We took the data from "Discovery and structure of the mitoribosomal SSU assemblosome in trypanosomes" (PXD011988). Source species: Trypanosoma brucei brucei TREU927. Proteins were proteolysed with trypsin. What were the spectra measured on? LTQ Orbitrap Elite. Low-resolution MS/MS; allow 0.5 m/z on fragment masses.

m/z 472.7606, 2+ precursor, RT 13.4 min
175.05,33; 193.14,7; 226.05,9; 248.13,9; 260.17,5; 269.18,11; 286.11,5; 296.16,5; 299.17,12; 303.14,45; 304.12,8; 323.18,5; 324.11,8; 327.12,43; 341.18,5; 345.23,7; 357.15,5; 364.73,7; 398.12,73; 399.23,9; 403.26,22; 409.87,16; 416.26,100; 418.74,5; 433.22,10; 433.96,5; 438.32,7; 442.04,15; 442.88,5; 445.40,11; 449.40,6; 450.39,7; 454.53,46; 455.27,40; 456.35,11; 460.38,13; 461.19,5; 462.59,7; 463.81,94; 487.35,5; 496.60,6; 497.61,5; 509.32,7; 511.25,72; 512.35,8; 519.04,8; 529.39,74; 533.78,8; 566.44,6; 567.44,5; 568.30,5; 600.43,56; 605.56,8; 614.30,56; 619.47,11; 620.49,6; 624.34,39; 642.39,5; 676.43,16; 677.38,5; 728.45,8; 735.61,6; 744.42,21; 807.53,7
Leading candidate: ESGAALLQR
Confidence in the match: 99%
Competing matches: none close
Calculated mass: 943.5087 Da; Precursor error: -2.2 ppm; Bonds covered: 5 of 8; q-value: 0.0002; Protein match: Uncharacterized protein (Tb11.02.3180, Q385L8); Taxon: Trypanosoma brucei; Observed mass: 943.507 Da; Order not fixed by the main ion series: E1-S2, G3-A4
Peaks accounted for:
  416.26 y3 or b5
  463.81 parent-H2O^2
  529.39 y4
  398.12 b5-H2O or y3-H2O
  511.25 b6-H2O
  600.43 y5
  303.14 y2
  327.12 b4-H2O
  624.34 b7-H2O
  175.05 y1
  512.35 b6-H2O 13C
  728.45 y7
  345.23 b4
  286.11 y2-NH3
  642.39 b7